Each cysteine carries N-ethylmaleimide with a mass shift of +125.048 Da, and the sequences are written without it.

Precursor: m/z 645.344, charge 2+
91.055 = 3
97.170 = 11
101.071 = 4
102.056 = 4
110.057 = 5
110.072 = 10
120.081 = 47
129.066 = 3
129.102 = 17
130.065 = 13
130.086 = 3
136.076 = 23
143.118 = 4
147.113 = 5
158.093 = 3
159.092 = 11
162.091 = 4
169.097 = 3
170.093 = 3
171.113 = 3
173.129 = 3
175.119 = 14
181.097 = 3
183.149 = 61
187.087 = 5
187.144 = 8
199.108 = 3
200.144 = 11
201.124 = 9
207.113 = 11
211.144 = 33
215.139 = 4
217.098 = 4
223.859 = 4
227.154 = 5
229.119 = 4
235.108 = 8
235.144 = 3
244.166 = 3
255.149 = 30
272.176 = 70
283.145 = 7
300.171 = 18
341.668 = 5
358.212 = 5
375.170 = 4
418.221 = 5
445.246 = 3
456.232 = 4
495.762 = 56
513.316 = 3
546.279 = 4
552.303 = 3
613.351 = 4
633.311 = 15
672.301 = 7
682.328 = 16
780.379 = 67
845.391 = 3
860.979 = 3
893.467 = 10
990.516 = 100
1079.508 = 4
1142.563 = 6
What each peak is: 175.119 (y1 +R) | 418.221 (y3 +GW) | 546.279 (y4 +Q) | 633.311 (y5 +S) | 780.379 (y6 +F) | 893.467 (y7 +I) | 990.516 (y8 +P) | 495.762 (y8++) | 552.303 (y9++ +L) | 300.171 (b2 +WL) | 158.093 (y1-NH3) | 272.176 (a2) | 183.149 (int(LP-CO)) | 207.113 (int(FS-CO)) | 211.144 (int(LP)) | 217.098 (int(FS-H2O)) | 235.108 (int(FS)) | 358.212 (int(PIF)) | 445.246 (int(PIFS)) | 101.071 (Imm-Q) | 120.081 (Imm-F) | 159.092 (Imm-W)
Plausible peptides:
  WLPIFSQGWR: 99%
Modified residues: none
Formula: C64H88N16O13
Calculated mass: 1288.6717 Da
Matched intensity: 67%
Protein match: Palmitoyltransferase (Dmel\CG5196, Q9VG80)
Species: Drosophila melanogaster
Order not shown by the fragments: G8-W9

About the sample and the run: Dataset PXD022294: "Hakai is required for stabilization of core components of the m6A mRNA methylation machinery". Species sampled: Drosophila melanogaster. Sample conditions: strain: S2R+; material: cells; genotype: control knockdown (lacZ dsRNA). Protease: trypsin. MS2 spectra: HCD, acquired on Q Exactive Plus.